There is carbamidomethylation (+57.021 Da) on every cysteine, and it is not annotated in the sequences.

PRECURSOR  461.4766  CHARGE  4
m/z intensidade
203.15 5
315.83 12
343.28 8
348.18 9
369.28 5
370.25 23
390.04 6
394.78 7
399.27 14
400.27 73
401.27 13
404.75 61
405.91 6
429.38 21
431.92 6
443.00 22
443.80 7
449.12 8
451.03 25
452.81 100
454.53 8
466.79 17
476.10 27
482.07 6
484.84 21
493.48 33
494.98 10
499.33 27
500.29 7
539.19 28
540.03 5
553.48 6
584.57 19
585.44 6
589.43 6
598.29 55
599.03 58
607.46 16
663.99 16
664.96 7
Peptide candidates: {"EVHVCIHSGGHMVGPAR": "near certain, 99%"}
Modifications: only the fixed ones
Elemental formula: C77H123N27O22S2
Theoretical neutral mass: 1841.8777 Da
Protein: Queuine tRNA-ribosyltransferase accessory subunit 2 (CHLRE_10g451000v5, A0A2K3DB64)
Measured neutral mass: 1841.877 Da
Matched peaks: 400.27 = y4 | 598.29 = b11-18^2 | 493.48 = y14^3 | 539.19 = y15^3 or b10^2 | 499.33 = y5 | 484.84 = y10^2 | 607.46 = b11^2 | 663.99 = b12-18^2 | 401.27 = y4 M+1 | 315.83 = y6^2 or b8-18^3 | 348.18 = b3-18 | 449.12 = b12^3 | 343.28 = y3 | 500.29 = y5 M+1 | 553.48 = y11^2

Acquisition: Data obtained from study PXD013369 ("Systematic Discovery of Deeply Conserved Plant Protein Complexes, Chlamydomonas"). Sample organism: Chlamydomonas reinhardtii. Protease for the digest: trypsin. Low-resolution MS/MS; allow 0.5 m/z on fragment masses.